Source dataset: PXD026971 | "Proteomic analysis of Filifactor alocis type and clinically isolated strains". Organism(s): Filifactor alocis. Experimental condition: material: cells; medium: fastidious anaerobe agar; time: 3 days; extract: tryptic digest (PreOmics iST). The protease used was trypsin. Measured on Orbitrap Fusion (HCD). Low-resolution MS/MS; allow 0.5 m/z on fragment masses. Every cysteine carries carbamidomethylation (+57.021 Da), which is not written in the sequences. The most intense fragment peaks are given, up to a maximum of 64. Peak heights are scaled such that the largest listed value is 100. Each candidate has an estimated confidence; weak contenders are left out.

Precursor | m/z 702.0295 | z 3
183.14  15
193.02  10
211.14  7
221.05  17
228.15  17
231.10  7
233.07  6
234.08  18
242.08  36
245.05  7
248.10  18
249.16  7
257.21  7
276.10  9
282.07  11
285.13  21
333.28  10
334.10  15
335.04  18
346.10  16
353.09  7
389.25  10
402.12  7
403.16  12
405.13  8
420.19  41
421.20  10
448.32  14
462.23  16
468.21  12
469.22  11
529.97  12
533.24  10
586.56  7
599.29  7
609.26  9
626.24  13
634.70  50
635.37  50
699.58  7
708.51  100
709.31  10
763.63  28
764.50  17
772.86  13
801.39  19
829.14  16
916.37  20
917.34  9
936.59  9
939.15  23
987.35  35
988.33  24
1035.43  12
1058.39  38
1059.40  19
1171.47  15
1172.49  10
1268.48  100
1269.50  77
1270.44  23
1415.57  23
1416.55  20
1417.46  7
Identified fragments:
mz,ion
234.08,y2 +SK
333.28,y3 +V
462.23,y4 +E
599.29,y5 +H
801.39,y7 +TT
916.37,y8 +D
987.35,y9 +A
1058.39,y10 +A
529.97,y10++
1171.47,y11 +L
586.56,y11++
1268.48,y12 +P
634.70,y12++
1415.57,y13 +F
708.51,y13++
772.86,y14++ +Q
829.14,y15++ +L
939.15,y17++ +GY
228.15,b3 +GGI
285.13,b4 +G
448.32,b5 +Y
699.58,y13-H2O++
211.14,b3-NH3
257.21,a4
420.19,a5
533.24,a6
917.34,y8 isotope
988.33,y9 isotope
1059.40,y10 isotope
1172.49,y11 isotope
1269.50,y12 isotope
1416.55,y13 isotope
Interpretation: GGIGYLQFPLAADTTHEVSK (prob. 99%)
Molecular formula: C95H146N24O30 | Precursor error: +1.4 ppm | Matched intensity: 64% | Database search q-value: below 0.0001 | Protein match: Antioxidant, AhpC/TSA family (HMPREF0389_00768, D6GPZ4) | Taxon: Filifactor alocis | Observed mass: 2103.067 Da | Residues whose order the peaks leave open: G1-I3, S19-K20